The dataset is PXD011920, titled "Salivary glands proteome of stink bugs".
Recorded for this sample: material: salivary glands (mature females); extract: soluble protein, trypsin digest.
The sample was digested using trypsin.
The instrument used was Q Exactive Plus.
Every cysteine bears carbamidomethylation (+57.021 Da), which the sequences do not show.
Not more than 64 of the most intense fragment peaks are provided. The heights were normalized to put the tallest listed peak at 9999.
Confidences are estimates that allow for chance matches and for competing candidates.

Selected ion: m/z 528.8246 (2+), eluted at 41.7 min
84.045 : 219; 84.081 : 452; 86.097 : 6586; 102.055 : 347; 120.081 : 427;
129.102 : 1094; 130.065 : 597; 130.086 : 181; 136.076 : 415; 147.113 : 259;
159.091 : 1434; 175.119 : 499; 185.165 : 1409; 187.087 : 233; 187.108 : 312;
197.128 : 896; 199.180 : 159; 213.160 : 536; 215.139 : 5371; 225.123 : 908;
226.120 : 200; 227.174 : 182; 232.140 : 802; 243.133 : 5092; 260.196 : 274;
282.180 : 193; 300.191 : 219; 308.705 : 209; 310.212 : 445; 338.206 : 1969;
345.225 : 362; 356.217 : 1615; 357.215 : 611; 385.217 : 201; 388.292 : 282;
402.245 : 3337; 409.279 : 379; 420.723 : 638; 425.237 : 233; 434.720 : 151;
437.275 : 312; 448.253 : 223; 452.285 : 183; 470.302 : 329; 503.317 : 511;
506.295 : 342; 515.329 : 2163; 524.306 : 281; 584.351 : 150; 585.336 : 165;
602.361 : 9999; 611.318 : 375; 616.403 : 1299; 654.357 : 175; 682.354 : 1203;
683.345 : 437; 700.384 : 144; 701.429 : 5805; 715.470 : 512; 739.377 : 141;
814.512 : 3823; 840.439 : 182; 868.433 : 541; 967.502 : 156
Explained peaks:
| m/z | ion |
|---|---|
| 175.119 | y1 |
| 232.140 | y2 |
| 345.225 | y3 |
| 402.245 | y4 |
| 515.329 | y5 |
| 602.361 | y6 |
| 701.429 | y7 |
| 814.512 | y8 |
| 243.133 | b2 |
| 356.217 | b3 |
| 385.217 | y4-17 |
| 584.351 | y6-18 |
| 585.336 | y6-17 |
| 225.123 | b2-18 |
| 338.206 | b3-18 |
| 437.275 | b4-18 |
| 524.306 | b5-18 |
| 102.055 | a1 |
| 215.139 | a2 |
| 185.165 | int(LV-28) |
| 187.108 | int(VS) |
| 199.180 | int(LL-28) |
| 213.160 | int(LV) |
| 227.174 | int(LL) |
| 282.180 | int(LVS-18) |
| 300.191 | int(LVS) |
| 357.215 | int(VSLG) |
| 84.045 | immonium E-18 |
| 86.097 | immonium L/I |
Leading candidate: ELLVSLGIGR (high, 99%)
Formula: C47H85N13O14 | Calculated mass: 1055.6339 Da | Precursor mass error: +0.7 ppm